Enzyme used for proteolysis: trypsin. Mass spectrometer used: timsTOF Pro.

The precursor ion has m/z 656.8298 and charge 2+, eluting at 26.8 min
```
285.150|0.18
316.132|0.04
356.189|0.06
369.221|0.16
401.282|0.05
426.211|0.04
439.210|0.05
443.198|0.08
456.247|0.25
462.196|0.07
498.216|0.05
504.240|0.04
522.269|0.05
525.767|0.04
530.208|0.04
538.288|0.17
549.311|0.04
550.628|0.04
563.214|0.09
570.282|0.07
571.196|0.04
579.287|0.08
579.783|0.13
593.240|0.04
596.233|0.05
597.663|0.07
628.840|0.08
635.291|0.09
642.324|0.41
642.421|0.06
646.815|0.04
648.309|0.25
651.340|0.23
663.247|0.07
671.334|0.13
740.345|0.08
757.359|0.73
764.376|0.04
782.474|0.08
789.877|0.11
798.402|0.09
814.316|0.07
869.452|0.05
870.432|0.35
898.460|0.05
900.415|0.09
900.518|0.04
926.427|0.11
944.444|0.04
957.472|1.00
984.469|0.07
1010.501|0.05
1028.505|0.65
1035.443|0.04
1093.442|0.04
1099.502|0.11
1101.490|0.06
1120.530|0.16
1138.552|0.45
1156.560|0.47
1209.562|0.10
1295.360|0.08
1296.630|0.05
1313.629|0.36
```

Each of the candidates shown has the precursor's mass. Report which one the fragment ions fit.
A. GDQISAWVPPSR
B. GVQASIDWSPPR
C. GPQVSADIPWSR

Chosen: B (GVQASIDWSPPR). The matched b and y ions number 1 for A, 11 for B and 1 for C.

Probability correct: 0.99
Annotated peaks: 957.47 y8; 757.36 y6; 1028.51 y9; 1156.56 y10; 1138.55 b11; 642.32 y5; 870.43 y7; 456.25 y4; 648.31 precursor-NH3 2+; 285.15 b3; 538.29 b6-H2O; 369.22 y3; 1120.53 b11-H2O; 671.33 b7; 926.43 b9-H2O; 740.35 y6-NH3; 570.28 y10-NH3 2+; 356.19 b4; 1010.50 y9-H2O; 944.44 b9